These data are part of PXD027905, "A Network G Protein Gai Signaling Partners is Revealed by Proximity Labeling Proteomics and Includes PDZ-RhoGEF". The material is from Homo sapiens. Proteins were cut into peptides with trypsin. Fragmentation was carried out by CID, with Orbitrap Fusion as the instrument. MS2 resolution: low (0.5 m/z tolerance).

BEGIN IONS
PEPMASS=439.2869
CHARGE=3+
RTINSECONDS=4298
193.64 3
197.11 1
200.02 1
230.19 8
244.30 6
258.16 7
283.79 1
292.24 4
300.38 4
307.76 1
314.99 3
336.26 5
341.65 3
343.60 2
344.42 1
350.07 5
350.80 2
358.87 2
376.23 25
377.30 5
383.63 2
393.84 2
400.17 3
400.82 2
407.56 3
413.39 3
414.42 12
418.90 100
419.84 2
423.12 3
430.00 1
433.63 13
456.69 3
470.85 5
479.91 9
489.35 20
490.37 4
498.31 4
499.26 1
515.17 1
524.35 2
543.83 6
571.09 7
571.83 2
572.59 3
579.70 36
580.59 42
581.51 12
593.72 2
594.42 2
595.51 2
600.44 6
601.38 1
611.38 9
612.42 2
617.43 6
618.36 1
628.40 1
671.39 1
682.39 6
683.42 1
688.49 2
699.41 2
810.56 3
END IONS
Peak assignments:
y1 376.23
y2 489.35
y3 617.43
b5(2+) 414.42
b6(2+) 470.85
b2-NH3 498.31
b3-NH3 611.38
precursor-H2O(3+) 433.63
y1 iso1 377.30
y2 iso1 490.37
b2-NH3 iso1 499.26
b3-NH3 iso1 612.42
y3 iso1 618.36
Call: [TMT6plex]-REIAQLK[TMT6plex] [almost certain, 99%]
Formula: C53[13C]8H108N14[15N]2O15 | Monoisotopic mass: 1314.8389 Da | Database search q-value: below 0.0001